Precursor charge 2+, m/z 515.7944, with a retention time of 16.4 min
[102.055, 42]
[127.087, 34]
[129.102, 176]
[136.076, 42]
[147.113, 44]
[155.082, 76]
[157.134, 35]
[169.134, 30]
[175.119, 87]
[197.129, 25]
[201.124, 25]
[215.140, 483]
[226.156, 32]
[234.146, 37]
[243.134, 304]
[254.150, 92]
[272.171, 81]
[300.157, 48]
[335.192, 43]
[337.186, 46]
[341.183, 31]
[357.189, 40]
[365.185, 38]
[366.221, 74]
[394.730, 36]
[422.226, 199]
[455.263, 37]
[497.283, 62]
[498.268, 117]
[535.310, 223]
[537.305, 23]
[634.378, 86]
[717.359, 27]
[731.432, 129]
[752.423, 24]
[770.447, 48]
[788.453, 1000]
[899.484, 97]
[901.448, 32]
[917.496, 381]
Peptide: IEGPVLSTSK
Reliability: 99%
Other candidates: none close
Explained intensity: 83%
Bonds covered: 9 of 9
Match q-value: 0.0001
Neutral mass: 1029.574 Da
Order not fixed by the main ion series: none
Matched peaks: 147.113 is y1, 234.146 is y2, 335.192 is y3, 422.226 is y4, 535.310 is y5, 634.378 is y6, 731.432 is y7, 366.221 is y7^2+, 788.453 is y8, 394.730 is y8^2+, 917.496 is y9, 243.134 is b2, 300.157 is b3, 129.102 is y1-H2O, 770.447 is y8-H2O, 899.484 is y9-H2O, 215.140 is a2, 127.087 is int(GP-CO), 155.082 is int(GP), 169.134 is int(PV-CO), 197.129 is int(PV), 201.124 is int(LS), 254.150 is int(GPV), 102.055 is E immonium

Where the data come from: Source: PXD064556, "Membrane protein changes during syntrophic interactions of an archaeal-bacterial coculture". The study covers Nitratidesulfovibrio vulgaris str. Hildenborough and Methanococcus maripaludis S2. Recorded for this sample: treatment: monoculture; material: whole cells; medium: CCMA medium, anaerobic, 37 °C; time: stationary phase. The protease here was trypsin. The instrument was Orbitrap Exploris 480, and the fragmentation method was HCD.